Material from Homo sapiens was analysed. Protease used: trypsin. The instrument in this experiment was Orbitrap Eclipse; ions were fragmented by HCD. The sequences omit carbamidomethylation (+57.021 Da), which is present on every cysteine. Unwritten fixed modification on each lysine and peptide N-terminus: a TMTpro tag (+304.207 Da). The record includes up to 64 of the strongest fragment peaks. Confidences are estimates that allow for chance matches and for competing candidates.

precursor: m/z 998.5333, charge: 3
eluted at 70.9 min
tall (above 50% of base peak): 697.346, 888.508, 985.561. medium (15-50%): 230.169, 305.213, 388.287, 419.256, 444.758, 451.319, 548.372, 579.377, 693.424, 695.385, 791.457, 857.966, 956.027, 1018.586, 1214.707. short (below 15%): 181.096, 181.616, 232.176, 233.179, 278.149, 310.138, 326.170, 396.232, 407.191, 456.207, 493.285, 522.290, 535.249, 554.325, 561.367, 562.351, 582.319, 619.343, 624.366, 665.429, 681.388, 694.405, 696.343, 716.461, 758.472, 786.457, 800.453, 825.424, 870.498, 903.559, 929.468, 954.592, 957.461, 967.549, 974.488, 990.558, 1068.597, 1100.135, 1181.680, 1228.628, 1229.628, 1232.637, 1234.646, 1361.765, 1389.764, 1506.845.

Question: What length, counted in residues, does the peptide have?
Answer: 17 residues in total.

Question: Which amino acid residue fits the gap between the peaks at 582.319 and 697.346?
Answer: A residue mass of 115.027, that of aspartate (D), matches the observed gap of 115.027.

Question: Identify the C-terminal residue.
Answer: K (lysine).

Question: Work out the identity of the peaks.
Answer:
451.319	y1+ +K
579.377	y2+ +Q
694.405	y3+ +D
791.457	y4+ +P
396.232	y4++
888.508	y5+ +P
444.758	y5++
985.561	y6+ +P
493.285	y6++
419.256	b1+ +N
582.319	b2+ +Y
697.346	b3+ +D
957.461	b5+ +PY
1389.764	b6+ +K
695.385	b6++
800.453	b8++ +PL
857.966	b9++ +D
561.367	y2-H2O+
562.351	y2-NH3+
870.498	y5-H2O+
967.549	y6-H2O+
1068.597	y7-H3PO4+
1181.680	y8-H3PO4+
1506.845	y11-H3PO4+
1100.135	y14-H3PO4++
956.027	b11-H3PO4++
554.325	a2+
929.468	a5+
1361.765	a6+
310.138	int(PPD)
326.170	int(PLD)
407.191	int(PPPD)
535.249	int(PPPDQ)
693.424	int(PYK)
758.472	int(KPLD)
903.559	int(PYKPL)
1018.586	int(PYKPLD)
305.213	whole tag

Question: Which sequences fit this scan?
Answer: NYDPYKPLDIT[+79.9663]PPPDQK
Reliability: secure